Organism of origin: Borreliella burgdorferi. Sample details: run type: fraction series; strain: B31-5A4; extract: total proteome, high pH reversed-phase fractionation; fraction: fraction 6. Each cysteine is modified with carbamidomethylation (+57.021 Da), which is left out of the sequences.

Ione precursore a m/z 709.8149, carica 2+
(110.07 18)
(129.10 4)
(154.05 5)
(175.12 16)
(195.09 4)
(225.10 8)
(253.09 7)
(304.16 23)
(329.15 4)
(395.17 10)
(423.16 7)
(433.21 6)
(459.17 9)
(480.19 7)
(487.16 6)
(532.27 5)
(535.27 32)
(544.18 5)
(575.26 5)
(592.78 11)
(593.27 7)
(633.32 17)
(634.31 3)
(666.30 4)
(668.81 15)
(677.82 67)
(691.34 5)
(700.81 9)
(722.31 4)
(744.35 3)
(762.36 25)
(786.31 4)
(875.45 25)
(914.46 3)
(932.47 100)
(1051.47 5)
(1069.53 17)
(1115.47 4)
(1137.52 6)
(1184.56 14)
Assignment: SM[+15.9949]DHGLETVEER (99%)
Modified residues: oxidation on M2 | Elemental formula: C56H91N17O24S | Calculated monoisotopic mass: 1417.6144 Da | Mass error: +0.6 ppm | Bonds covered: 11 of 11 | Measured neutral mass: 1417.615 Da | Order not fixed by the main ion series: none
What each peak is: 932.47 (y8+), 677.82 (precursor-CH4SO++), 535.27 (y9++), 762.36 (y6+), 875.45 (y7+), 304.16 (y2+), 110.07 (immonium H), 1069.53 (y9+), 633.32 (y5+), 175.12 (y1+), 1184.56 (y10+), 592.78 (y10++), 459.17 (a4+), 700.81 (precursor-H2O++), 225.10 (DH-CO internal), 423.16 (b4-CH4SO+), 480.19 (b5-CH4SO+), 593.27 (b6-CH4SO+), 253.09 (DH internal), 433.21 (y3+), 487.16 (b4+), 532.27 (y4+), 544.18 (b5+), 1051.47 (b10-CH4SO+), 722.31 (b7-CH4SO+), 195.09 (HG internal), 1115.47 (b10+), 786.31 (b7+), 666.30 (y11++), 634.31 (y11-CH4SO++), 914.46 (y8-H2O+), 744.35 (y6-H2O+)